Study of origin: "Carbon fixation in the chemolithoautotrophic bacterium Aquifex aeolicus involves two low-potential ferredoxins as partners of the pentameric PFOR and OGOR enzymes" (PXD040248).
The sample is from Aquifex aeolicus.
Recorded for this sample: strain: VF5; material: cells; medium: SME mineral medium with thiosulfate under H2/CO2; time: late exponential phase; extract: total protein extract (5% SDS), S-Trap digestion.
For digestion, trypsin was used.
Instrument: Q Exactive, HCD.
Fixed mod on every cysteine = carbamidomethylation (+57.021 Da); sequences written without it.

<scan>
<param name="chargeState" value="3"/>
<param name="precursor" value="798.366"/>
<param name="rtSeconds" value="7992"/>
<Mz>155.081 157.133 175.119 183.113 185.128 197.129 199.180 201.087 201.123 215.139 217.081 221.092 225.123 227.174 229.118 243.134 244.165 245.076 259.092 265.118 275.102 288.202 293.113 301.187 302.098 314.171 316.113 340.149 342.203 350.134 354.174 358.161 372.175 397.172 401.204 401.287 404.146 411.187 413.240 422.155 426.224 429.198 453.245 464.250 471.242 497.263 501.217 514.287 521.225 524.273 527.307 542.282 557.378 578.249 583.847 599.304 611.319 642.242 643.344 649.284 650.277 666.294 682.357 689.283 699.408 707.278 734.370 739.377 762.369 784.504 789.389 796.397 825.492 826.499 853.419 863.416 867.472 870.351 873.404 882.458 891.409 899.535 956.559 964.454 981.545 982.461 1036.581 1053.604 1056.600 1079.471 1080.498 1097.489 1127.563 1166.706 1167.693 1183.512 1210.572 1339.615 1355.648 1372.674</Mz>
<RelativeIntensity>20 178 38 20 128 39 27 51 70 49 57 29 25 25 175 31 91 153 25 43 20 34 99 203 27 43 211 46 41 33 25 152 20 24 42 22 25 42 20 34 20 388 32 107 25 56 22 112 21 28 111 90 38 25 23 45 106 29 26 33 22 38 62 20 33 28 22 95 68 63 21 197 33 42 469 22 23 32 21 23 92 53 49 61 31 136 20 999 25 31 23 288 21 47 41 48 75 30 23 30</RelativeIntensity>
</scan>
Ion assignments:
m/z 853.419: y9
m/z 429.198: b4
m/z 1097.489: y11
m/z 301.187: y3
m/z 796.397: y8
m/z 157.133: a2
m/z 229.118: internal-DL
m/z 245.076: internal-ED
m/z 358.161: internal-IED
m/z 982.461: y10
m/z 185.128: b2
m/z 514.287: a5
m/z 464.250: y4
m/z 611.319: y5
m/z 293.113: internal-YE
m/z 739.377: y7
m/z 891.409: b8
m/z 244.165: y2
m/z 542.282: b5
m/z 1210.572: y12
m/z 201.123: internal-DL-CO
m/z 762.369: b7
m/z 682.357: y6
m/z 964.454: y10-H2O
m/z 217.081: internal-ED-CO
m/z 215.139: internal-IE-CO
m/z 1183.512: b10
m/z 340.149: internal-IED-H2O
m/z 599.304: b6
m/z 265.118: internal-YE-CO
m/z 314.171: b3
m/z 411.187: b4-H2O
m/z 401.204: a4
m/z 422.155: internal-EYE
m/z 350.134: internal-GYE
m/z 1079.471: y11-H2O
m/z 243.134: internal-IE
m/z 1339.615: y13
m/z 221.092: internal-GY
m/z 524.273: b5-H2O
m/z 302.098: internal-DEG
m/z 404.146: internal-EYE-H2O
m/z 471.242: internal-IEDL
m/z 225.123: internal-IE-H2O
m/z 734.370: a7
m/z 863.416: a8
m/z 873.404: b8-H2O
m/z 521.225: internal-YEID
m/z 275.102: internal-YE-H2O
m/z 155.081: internal-GP
Likeliest peptide: AIEDLGYEYEIDEGGGAFYGPK (0.99)
Modified residues: none
Formula: C109H153N23O38
Calculated mass: 2392.0747 Da
Share of listed intensity explained: 62%
Protein: Threonine--tRNA ligase (thrS, O67583)
Location: 446-467
Protein's organism: Aquifex aeolicus
Observed mass: 2392.076 Da